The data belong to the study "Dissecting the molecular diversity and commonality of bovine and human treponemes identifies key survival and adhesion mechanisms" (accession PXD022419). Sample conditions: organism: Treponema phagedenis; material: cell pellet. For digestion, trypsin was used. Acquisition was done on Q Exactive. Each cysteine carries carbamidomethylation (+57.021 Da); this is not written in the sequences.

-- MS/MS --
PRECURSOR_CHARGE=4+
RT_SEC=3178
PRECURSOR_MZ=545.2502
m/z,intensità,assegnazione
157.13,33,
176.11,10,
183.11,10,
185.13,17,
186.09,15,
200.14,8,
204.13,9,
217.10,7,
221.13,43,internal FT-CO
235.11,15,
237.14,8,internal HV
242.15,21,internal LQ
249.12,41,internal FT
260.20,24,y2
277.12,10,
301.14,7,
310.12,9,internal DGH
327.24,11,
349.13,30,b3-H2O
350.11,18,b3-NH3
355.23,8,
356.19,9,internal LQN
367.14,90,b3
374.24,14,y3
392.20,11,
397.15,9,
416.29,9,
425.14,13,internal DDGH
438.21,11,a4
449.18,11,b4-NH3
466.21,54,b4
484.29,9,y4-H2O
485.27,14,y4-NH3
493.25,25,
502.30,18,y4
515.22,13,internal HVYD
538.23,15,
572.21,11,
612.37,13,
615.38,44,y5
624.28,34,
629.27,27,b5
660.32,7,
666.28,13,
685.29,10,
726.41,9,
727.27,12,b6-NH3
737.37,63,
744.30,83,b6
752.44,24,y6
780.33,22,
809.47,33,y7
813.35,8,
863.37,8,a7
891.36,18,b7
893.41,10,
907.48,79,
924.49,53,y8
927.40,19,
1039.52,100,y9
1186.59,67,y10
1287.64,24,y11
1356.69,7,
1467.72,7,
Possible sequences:
  DNHVYDFTFDDGHLQNIK - 0.90
Modifications: none; Theoretical neutral mass: 2176.9814 Da; Error: -4.4 ppm; Explained intensity: 64%; Backbone bonds with an ion: 14 of 17; Observed mass: 2176.972 Da